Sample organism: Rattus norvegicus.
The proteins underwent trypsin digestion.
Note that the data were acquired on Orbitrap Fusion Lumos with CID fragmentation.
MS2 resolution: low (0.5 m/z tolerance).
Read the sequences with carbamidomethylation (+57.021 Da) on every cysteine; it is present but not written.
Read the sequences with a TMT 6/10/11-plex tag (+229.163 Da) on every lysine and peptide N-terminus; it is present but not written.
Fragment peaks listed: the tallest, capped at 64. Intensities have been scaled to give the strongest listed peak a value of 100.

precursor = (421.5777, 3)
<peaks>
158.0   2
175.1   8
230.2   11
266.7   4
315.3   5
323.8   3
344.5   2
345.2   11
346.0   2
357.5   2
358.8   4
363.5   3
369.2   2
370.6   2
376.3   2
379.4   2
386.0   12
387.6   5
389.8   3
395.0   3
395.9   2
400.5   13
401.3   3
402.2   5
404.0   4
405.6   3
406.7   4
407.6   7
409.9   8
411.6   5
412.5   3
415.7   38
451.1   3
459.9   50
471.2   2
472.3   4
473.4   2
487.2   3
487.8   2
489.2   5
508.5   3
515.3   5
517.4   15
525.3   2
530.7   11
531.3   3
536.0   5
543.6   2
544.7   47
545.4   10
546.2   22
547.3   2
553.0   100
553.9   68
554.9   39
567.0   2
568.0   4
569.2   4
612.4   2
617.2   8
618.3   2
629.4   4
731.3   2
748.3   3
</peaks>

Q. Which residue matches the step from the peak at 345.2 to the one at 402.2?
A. A difference of 57.0 is observed; it matches glycine (G), residue mass 57.0.

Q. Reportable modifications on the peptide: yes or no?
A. No, none.

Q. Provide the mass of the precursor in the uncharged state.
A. It is 1261.711 Da, since (m/z − 1.00728) × 3 gives that value.

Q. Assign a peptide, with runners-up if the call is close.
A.
#1 DGSGANKR: almost certain, 99%

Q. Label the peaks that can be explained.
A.
y1-NH3 158.0
y1 175.1
b1 345.2
b2 402.2
precursor-H2O(3+) 415.7
y7(2+) 459.9
b3 489.2
y2-NH3 515.3
b7(2+) 544.7
b4 546.2
b4 isotope 547.3
b5 617.2
b5 isotope 618.3
y3-NH3 629.4
b6 731.3

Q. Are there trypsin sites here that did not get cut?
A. 1 left uncut: after K7.

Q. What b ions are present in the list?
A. b1, b2, b3, b4, b5, b6 and b7.

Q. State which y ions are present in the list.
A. y1 and y7.